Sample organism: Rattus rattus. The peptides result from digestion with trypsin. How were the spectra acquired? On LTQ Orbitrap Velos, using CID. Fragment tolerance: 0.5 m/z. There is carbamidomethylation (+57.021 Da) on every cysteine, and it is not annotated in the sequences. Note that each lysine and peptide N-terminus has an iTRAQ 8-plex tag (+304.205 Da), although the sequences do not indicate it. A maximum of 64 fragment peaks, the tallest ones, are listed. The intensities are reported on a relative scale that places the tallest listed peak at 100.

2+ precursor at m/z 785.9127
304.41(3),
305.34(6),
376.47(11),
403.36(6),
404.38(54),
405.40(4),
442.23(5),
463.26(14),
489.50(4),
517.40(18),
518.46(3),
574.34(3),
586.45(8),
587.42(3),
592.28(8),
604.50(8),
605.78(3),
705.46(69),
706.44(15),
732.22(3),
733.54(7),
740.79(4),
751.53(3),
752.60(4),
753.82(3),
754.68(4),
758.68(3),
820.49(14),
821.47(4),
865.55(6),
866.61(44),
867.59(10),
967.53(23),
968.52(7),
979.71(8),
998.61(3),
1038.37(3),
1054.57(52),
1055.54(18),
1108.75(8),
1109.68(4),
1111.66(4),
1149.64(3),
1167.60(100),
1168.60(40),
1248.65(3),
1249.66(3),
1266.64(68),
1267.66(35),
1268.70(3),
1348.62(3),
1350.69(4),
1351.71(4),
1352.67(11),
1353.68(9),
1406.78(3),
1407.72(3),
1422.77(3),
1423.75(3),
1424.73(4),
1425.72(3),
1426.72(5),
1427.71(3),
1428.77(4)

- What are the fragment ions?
  463.26 (y4), 592.28 (y5), 705.46 (y6), 820.49 (y7), 967.53 (y8), 1054.57 (y9), 1167.60 (y10), 404.38 (b1), 517.40 (b2), 604.50 (b3), 751.53 (b4), 866.61 (b5), 979.71 (b6), 1108.75 (b7), 1268.70 (b8), 574.34 (y5-H2O), 1149.64 (y10-H2O), 586.45 (b3-H2O), 733.54 (b4-H2O), 376.47 (a1), 489.50 (a2), 405.40 (b1 iso1), 518.46 (b2 iso1), 706.44 (y6 iso1), 821.47 (y7 iso1), 867.59 (b5 iso1), 968.52 (y8 iso1), 1055.54 (y9 iso1), 1109.68 (b7 iso1), 1168.60 (y10 iso1)

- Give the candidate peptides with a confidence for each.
  VLSFDIECAGR - 0.99

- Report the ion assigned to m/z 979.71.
  Ion b6 is the peak at m/z 979.71: the first 6 residues (VLSFDI), charge 1+.

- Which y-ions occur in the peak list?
  y4, y5, y6, y7, y8, y9 and y10.

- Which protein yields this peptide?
  DNA polymerase delta catalytic subunit (Pold1, O54747, Rattus norvegicus), residues 308 to 318.

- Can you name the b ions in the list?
  b1, b2, b3, b4, b5, b6, b7 and b8.